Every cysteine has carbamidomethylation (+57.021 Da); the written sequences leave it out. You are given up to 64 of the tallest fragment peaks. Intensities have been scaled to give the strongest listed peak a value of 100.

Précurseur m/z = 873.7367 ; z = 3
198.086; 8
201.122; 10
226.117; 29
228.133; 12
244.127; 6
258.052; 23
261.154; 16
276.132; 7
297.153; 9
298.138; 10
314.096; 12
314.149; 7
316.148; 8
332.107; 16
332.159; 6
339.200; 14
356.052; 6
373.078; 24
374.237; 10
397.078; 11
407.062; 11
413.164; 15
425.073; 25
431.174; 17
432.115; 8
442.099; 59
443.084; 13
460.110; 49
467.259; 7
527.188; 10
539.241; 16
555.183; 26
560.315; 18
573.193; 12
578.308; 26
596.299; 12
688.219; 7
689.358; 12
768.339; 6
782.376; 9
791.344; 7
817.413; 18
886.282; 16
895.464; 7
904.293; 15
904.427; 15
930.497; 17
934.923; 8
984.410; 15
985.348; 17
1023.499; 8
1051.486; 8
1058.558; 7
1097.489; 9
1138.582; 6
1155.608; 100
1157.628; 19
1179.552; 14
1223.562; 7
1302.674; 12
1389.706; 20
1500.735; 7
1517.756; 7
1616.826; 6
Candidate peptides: {"CN(-nh3)DSLDDTVVQSFPQIQEWLNK": "fair, 75%"}
Precursor neutral mass: 2618.188 Da
Explained peaks: 201.122: int SL, 226.117: int PQ, 228.133: int VQ, 244.127: y2-NH3, 258.052: b2, 261.154: y2, 298.138: int DSL-H2O, 314.096: int DDT-H2O, 314.149: int SFP-H2O, 316.148: int DSL, 332.107: int DDT, 332.159: int SFP, 339.200: int PQI, 356.052: b3-NH3, 373.078: b3, 374.237: y3, 413.164: int N(-nh3)DSL, 431.174: int DSLD, 432.115: a4, 442.099: b4-H2O, 443.084: b4-NH3, 460.110: b4, 467.259: int PQIQ, 555.183: b5-H2O, 560.315: y4, 573.193: b5, 578.308: y9^2, 596.299: int PQIQE, 688.219: b6, 689.358: y5, 782.376: int PQIQEW, 817.413: y6, 886.282: b8-H2O, 904.293: b8, 930.497: y7, 985.348: b9-H2O, 1058.558: y8, 1138.582: y9-NH3, 1155.608: y9, 1302.674: y10, 1389.706: y11, 1500.735: y12-NH3, 1517.756: y12, 1616.826: y13

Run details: The sample was prepared from Sparus aurata. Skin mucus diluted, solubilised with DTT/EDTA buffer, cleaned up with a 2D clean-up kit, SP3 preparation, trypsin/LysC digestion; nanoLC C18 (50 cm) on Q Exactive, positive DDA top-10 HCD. Sample details: material: skin mucus; treatment: hypoxia. The protease used was trypsin. Measurements were performed with Q Exactive as the instrument.